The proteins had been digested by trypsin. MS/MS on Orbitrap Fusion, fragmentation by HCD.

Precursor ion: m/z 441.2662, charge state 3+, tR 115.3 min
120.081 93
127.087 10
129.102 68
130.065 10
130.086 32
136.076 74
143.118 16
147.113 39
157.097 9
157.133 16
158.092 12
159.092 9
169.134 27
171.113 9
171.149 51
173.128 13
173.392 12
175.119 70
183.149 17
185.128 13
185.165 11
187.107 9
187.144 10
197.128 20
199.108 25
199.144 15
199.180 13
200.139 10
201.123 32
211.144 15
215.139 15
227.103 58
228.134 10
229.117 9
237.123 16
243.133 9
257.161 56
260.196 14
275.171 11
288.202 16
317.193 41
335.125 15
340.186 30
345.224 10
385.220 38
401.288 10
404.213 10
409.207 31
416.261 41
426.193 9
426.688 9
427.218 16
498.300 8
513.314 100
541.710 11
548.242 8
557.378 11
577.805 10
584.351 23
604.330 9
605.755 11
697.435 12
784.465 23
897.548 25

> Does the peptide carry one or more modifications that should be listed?
No, nothing to report.

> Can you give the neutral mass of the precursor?
Computed: 1320.777 Da. Method: (m/z − 1.00728) × 3.

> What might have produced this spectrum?
VVPELSLAPVAAR (99%)

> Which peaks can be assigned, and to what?
y1-NH3 (158.092) | a2 (171.149) | y1 (175.119) | b2 (199.144) | y5++ (257.161) | y3 (317.193) | internal PEL (340.186) | y4 (416.261) | internal PELS (427.218) | y5 (513.314) | y6 (584.351) | y7 (697.435) | y8 (784.465) | y9 (897.548)

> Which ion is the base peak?
The signal at m/z 513.314 corresponds to y5, namely the last 5 residues (PVAAR), charge 1+.

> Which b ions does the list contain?
b2.

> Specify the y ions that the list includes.
y1, y3, y4, y5, y6, y7, y8 and y9.